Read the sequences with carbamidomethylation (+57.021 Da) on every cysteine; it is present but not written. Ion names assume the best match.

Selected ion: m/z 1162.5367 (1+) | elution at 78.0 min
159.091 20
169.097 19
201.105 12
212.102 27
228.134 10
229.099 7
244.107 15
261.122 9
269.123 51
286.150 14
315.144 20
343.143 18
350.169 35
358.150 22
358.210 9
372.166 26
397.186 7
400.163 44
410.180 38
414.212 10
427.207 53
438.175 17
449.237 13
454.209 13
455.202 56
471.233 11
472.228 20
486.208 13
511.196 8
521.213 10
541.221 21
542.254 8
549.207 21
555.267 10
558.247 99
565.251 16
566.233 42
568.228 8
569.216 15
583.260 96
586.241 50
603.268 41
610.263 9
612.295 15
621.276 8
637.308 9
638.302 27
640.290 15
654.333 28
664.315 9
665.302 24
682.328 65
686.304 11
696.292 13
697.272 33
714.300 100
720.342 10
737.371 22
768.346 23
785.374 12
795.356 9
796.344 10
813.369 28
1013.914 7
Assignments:
350.169	y3 +PAY
449.237	y4 +V
229.099	b2 +MP
343.143	b3 +N
400.163	b4 +G
586.241	b5 +W
714.300	b6 +Q
813.369	b7 +V
568.228	b5-H2O
569.216	b5-NH3
696.292	b6-H2O
697.272	b6-NH3
795.356	b7-H2O
796.344	b7-NH3
201.105	a2
315.144	a3
372.166	a4
558.247	a5
686.304	a6
785.374	a7
269.123	internal-PNG
358.150	internal-NGW
414.212	internal-WQV
455.202	internal-PNGW
471.233	internal-GWQV
486.208	internal-NGWQ
583.260	internal-PNGWQ
682.328	internal-PNGWQV
159.091	Imm-W
Rank 1: MPNGWQVPAY
P(correct): 99%
Molecular formula: C54H75N13O14S | Precursor mass error: +1.5 ppm | Intensity explained: 59% | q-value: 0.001

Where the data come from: The sample: organism: Homo sapiens infected with Mycobacterium bovis BCG; strain: THP-1; material: macrophage-like cells (PMA-differentiated); treatment: infection with BCG-GFP; extract: HLA class I-bound peptides (W6/32 immunoprecipitation); fraction: pooled odd HPLC fractions. Digestion enzyme: none used. Tandem mass spectra were obtained on Orbitrap Fusion Lumos.